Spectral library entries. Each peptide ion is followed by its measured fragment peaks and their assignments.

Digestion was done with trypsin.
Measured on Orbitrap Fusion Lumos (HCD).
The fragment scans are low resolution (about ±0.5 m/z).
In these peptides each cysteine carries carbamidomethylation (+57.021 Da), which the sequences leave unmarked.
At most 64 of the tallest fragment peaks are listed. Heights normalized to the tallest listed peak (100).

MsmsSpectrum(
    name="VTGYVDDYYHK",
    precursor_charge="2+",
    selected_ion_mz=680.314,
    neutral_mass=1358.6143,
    data={
    157.1: 10,
    173.1: (55, "a2"),
    175.1: 15,
    193.1: 16,
    201.1: (34, "b2"),
    221.1: 10,
    235.2: 9,
    240.1: (22, "b3-H2O"),
    258.2: (20, "b3"),
    266.1: (18, "y2-H2O"),
    284.2: (42, "y2"),
    286.2: 10,
    294.0: 10,
    322.1: 26,
    393.2: (25, "a4"),
    395.3: 11,
    421.2: (14, "b4"),
    447.3: (25, "y3"),
    450.6: 12,
    468.3: 9,
    470.3: (9, "y7(2+)"),
    502.4: (9, "b5-H2O"),
    509.5: 16,
    551.6: (32, "y8(2+)"),
    552.4: 11,
    557.3: 13,
    580.5: (23, "y9(2+)"),
    607.4: (10, "b10(2+) or a6"),
    610.3: (31, "y4"),
    622.0: 17,
    631.0: (24, "y10(2+)"),
    637.4: 23,
    640.5: 21,
    645.3: 10,
    651.3: 11,
    652.3: 9,
    662.4: 23,
    663.3: 51,
    694.3: 11,
    695.2: 12,
    725.4: (33, "y5"),
    726.4: (20, "y5+i"),
    787.4: 17,
    792.4: 12,
    793.4: 13,
    836.5: 14,
    840.4: (75, "y6"),
    841.4: (28, "y6+i"),
    921.5: (17, "y7-H2O"),
    939.5: (75, "y7"),
    940.5: (43, "y7+i"),
    971.6: 10,
    985.5: 10,
    1013.4: 19,
    1017.5: 30,
    1018.5: 19,
    1031.4: 12,
    1102.6: (23, "y8"),
    1141.5: (17, "y9-H2O"),
    1142.6: 13,
    1159.6: (100, "y9"),
    1160.6: (58, "y9+i"),
    1260.6: (24, "y10"),
    1261.6: (23, "y10+i")
}
)
Match confidence: 99%

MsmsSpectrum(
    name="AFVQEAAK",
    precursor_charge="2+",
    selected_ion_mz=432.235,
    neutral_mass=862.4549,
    data={
    173.2: 3,
    175.2: 2,
    191.2: (71, "a2"),
    192.2: 8,
    200.2: (3, "y2-H2O"),
    201.2: 2,
    211.2: 2,
    218.3: (9, "y2"),
    219.2: (39, "b2"),
    220.2: 5,
    228.2: 9,
    229.2: 3,
    245.2: 2,
    246.2: 9,
    247.1: 4,
    258.2: 4,
    272.2: 2,
    273.3: 1,
    289.3: (15, "y3"),
    290.3: 2,
    301.3: 2,
    311.3: 2,
    312.2: 4,
    318.2: 2,
    323.3: (4, "y6(2+)"),
    329.2: 6,
    357.2: 9,
    375.3: 2,
    382.3: 3,
    383.2: 3,
    388.4: 2,
    397.0: 4,
    400.3: (12, "y4-H2O"),
    401.2: 2,
    402.2: 2,
    414.3: 2,
    415.3: 2,
    416.7: 2,
    418.3: (21, "y4"),
    419.3: (4, "y4+i"),
    428.3: (8, "b4-H2O"),
    429.3: 2,
    454.3: 2,
    471.3: 2,
    499.3: 4,
    506.3: 1,
    510.3: 2,
    528.3: (11, "y5-H2O"),
    529.3: (27, "y5-NH3"),
    530.3: (7, "y5-NH3+i"),
    546.4: (41, "y5"),
    547.3: (13, "y5+i"),
    610.4: 2,
    627.4: 1,
    628.4: 2,
    634.4: 4,
    635.4: 2,
    645.4: (100, "y6"),
    646.3: 38,
    647.2: 2,
    749.4: 9,
    750.4: 4,
    792.5: (11, "y7"),
    793.5: (6, "y7+i")
}
)
Match confidence: 99%

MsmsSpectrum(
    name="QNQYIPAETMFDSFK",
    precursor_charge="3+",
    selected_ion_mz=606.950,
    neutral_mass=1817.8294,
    data={
    169.1: 30,
    226.1: (11, "b2-NH3"),
    243.1: (30, "b2"),
    249.2: 10,
    270.2: 10,
    277.1: 10,
    294.2: (12, "y2"),
    298.2: 43,
    310.3: 11,
    344.2: 10,
    353.2: (17, "b3-H2O"),
    354.2: (59, "b3-NH3"),
    355.2: (13, "b3-NH3+i"),
    371.2: (51, "b3"),
    372.4: 21,
    381.2: (49, "y3"),
    382.1: (12, "y3+i"),
    399.2: (14, "b7-H2O(2+)"),
    406.2: 18,
    472.3: 13,
    488.4: 10,
    489.3: 22,
    496.3: (36, "y4"),
    497.2: (11, "y4+i"),
    500.2: 11,
    506.3: (17, "a4"),
    507.3: 10,
    516.3: (41, "b4-H2O"),
    517.3: (56, "b4-NH3"),
    518.3: (10, "b4-NH3+i"),
    519.3: 16,
    534.3: (96, "b4"),
    535.2: (24, "b4+i"),
    536.3: 12,
    578.0: 57,
    578.9: 14,
    587.1: (70, "y10(2+)"),
    588.1: 14,
    619.4: (16, "a5"),
    629.4: (31, "b5-H2O"),
    630.3: (34, "b5-NH3"),
    631.4: (11, "b5-NH3+i"),
    643.4: (100, "y5"),
    644.3: (38, "y5+i"),
    647.4: (95, "b5"),
    648.4: (31, "b5+i"),
    774.4: (67, "y6"),
    775.4: (26, "y6+i"),
    815.5: (14, "b7"),
    875.4: (83, "y7"),
    876.5: (44, "y7+i"),
    877.4: 11,
    986.4: 29,
    987.4: 13,
    1004.5: (61, "y8"),
    1005.5: (33, "y8+i"),
    1006.4: 11,
    1057.5: (13, "y9-H2O"),
    1075.5: (44, "y9"),
    1076.5: (30, "y9+i"),
    1154.6: (24, "y10-H2O"),
    1155.6: (17, "y10-H2O+i"),
    1172.6: (56, "y10"),
    1173.6: (36, "y10+i")
}
)
Match confidence: 99%

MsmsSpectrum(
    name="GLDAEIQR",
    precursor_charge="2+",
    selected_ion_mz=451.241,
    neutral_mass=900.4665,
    data={
    159.1: 3,
    169.2: 1,
    171.1: (17, "b2"),
    172.2: 1,
    173.1: 2,
    175.1: (8, "y1"),
    187.1: 4,
    201.1: 2,
    214.3: 1,
    229.2: 2,
    242.2: 1,
    268.2: 1,
    269.2: 1,
    286.2: (16, "b3"),
    287.1: 2,
    303.3: (7, "y2"),
    304.2: 1,
    316.2: 5,
    329.3: 1,
    357.2: 2,
    373.2: 1,
    399.3: (3, "y3-NH3"),
    416.3: (20, "y3"),
    417.3: (4, "y3+i"),
    423.3: 1,
    429.3: 2,
    434.4: 1,
    442.4: (5, "precursor-H2O(2+)"),
    486.3: 1,
    527.4: (2, "y4-H2O"),
    528.3: 1,
    545.4: (25, "y4"),
    546.3: (7, "y4+i"),
    599.4: 1,
    604.4: 1,
    616.4: (41, "y5"),
    617.4: (14, "y5+i"),
    676.4: 2,
    703.4: 2,
    713.4: (5, "y6-H2O"),
    714.4: (5, "y6-NH3"),
    715.4: (1, "y6-NH3+i"),
    731.4: (100, "y6"),
    732.4: (44, "y6+i"),
    733.3: 4,
    804.5: 2
}
)
Match confidence: 99%

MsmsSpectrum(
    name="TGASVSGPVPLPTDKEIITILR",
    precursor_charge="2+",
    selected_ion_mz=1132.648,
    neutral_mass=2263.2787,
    data={
    175.1: (3, "y1"),
    299.2: (7, "b4-H2O"),
    313.2: 5,
    317.2: (5, "b4"),
    327.2: 5,
    341.3: 4,
    370.3: 4,
    371.2: 3,
    388.3: (4, "a5"),
    398.3: (8, "b5-H2O"),
    416.3: (3, "b5"),
    425.2: 3,
    485.3: (3, "b6-H2O"),
    502.4: (5, "y4"),
    503.3: (3, "b6"),
    524.3: 5,
    542.3: (7, "b7-H2O"),
    560.4: (3, "b7"),
    615.5: (4, "y5"),
    639.4: (3, "b8-H2O"),
    650.2: (18, "y11(2+)"),
    657.4: (3, "b8"),
    720.5: 3,
    728.6: (9, "y6"),
    729.6: (4, "y6+i"),
    738.5: (7, "b9-H2O"),
    739.5: 4,
    755.1: (18, "y13(2+)"),
    755.7: 16,
    756.5: (9, "b9"),
    853.4: (11, "b10 or y15(2+)"),
    857.7: (4, "y7"),
    881.9: (21, "y16(2+)"),
    882.7: 4,
    925.4: (23, "y17(2+)"),
    926.2: 7,
    966.6: (5, "b11"),
    975.4: 4,
    985.8: (17, "y8"),
    986.8: (8, "y8+i"),
    1018.5: 7,
    1111.1: 5,
    1124.0: (11, "precursor-H2O(2+)"),
    1124.8: 5,
    1298.9: (46, "y11"),
    1299.9: (33, "y11+i"),
    1300.9: 8,
    1412.0: (5, "y12"),
    1412.9: (4, "y12+i"),
    1492.0: (4, "y13-NH3"),
    1509.1: (100, "y13"),
    1510.0: (81, "y13+i"),
    1511.0: 25,
    1608.1: (4, "y14"),
    1609.1: (3, "y14+i"),
    1705.2: (17, "y15"),
    1706.1: (15, "y15+i"),
    1707.1: 6,
    1762.2: (14, "y16"),
    1763.1: 16,
    1764.1: 7,
    1849.2: (20, "y17"),
    1850.1: (21, "y17+i"),
    1851.1: 9
}
)
Match confidence: 99%

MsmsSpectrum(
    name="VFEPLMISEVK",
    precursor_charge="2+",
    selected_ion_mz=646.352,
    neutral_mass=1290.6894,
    data={
    175.1: 8,
    183.1: 9,
    185.1: 8,
    200.1: 8,
    211.1: 9,
    219.1: (64, "a2"),
    229.2: (49, "b2-H2O"),
    234.1: 11,
    246.3: (16, "y2"),
    247.2: (50, "b2"),
    248.2: 10,
    249.1: 9,
    262.2: 44,
    277.1: 13,
    302.1: 9,
    319.2: 75,
    342.2: 7,
    358.2: 7,
    371.2: 7,
    373.3: 8,
    376.2: (13, "b3"),
    377.2: 9,
    390.3: 18,
    398.4: 8,
    399.3: 9,
    401.2: 10,
    410.7: 12,
    418.2: 18,
    427.2: 8,
    432.3: 9,
    443.4: 8,
    444.2: (9, "y4-H2O"),
    458.8: (34, "y8(2+)"),
    462.3: (28, "y4"),
    463.2: (9, "y4+i"),
    482.3: 8,
    500.3: 10,
    542.3: 7,
    566.2: 8,
    575.4: (24, "y5"),
    601.4: 8,
    618.4: 12,
    628.4: 16,
    629.3: 7,
    637.2: 8,
    638.0: 10,
    653.3: 7,
    671.4: 12,
    706.4: (24, "y6"),
    707.4: 15,
    770.5: 8,
    774.5: 28,
    775.5: 9,
    819.5: (18, "y7"),
    887.6: 8,
    916.6: (100, "y8"),
    917.5: 44,
    979.5: 8,
    980.5: 8,
    988.6: 10,
    1027.6: (10, "y9-H2O"),
    1045.6: (40, "y9"),
    1046.6: 22,
    1192.7: (8, "y10")
}
)
Match confidence: 99%